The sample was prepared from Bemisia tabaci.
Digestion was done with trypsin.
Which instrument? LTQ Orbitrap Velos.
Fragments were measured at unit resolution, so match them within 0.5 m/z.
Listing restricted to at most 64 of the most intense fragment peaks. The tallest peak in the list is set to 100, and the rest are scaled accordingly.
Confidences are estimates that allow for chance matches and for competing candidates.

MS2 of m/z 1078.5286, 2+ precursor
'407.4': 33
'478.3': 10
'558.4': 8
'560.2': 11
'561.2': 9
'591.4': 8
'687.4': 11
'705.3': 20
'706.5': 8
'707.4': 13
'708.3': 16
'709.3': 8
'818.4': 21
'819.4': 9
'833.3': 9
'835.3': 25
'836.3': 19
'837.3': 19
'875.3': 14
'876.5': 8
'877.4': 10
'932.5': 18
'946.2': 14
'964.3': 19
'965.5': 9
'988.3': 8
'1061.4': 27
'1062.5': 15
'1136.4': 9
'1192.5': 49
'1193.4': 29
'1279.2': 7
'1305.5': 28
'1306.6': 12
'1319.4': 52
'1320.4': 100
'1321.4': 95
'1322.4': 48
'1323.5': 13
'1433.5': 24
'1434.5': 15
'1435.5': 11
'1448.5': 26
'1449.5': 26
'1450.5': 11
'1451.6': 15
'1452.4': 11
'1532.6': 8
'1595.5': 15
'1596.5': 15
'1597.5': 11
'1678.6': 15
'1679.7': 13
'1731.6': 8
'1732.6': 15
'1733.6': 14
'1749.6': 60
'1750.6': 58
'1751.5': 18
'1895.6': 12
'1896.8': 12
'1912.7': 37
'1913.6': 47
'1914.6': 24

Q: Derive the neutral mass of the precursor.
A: Subtract 1.00728 from the m/z and multiply the result by 2: 2155.043 Da.

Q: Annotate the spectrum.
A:
* 687.4 = y6-H2O
* 705.3 = y6
* 706.5 = y6 iso1
* 818.4 = y7
* 819.4 = y7 iso1
* 833.3 = b7-H2O
* 932.5 = y8
* 946.2 = b8-H2O
* 964.3 = b8
* 965.5 = b8 iso1
* 1061.4 = y9
* 1062.5 = y9 iso1
* 1192.5 = y10
* 1193.4 = y10 iso1
* 1305.5 = y11
* 1306.6 = y11 iso1
* 1320.4 = b11-H2O
* 1321.4 = b11-H2O iso1
* 1433.5 = y12 or b12-H2O
* 1451.6 = b12
* 1452.4 = b12 iso1
* 1532.6 = y13
* 1678.6 = b14
* 1679.7 = b14 iso1
* 1731.6 = b15-H2O
* 1732.6 = b15-NH3
* 1733.6 = b15-NH3 iso1
* 1749.6 = b15
* 1750.6 = b15 iso1
* 1912.7 = b16
* 1913.6 = b16 iso1

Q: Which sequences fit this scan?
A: TMDEFVQIMENLNLAYPK (0.99)

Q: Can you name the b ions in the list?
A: b8, b12, b14, b15 and b16.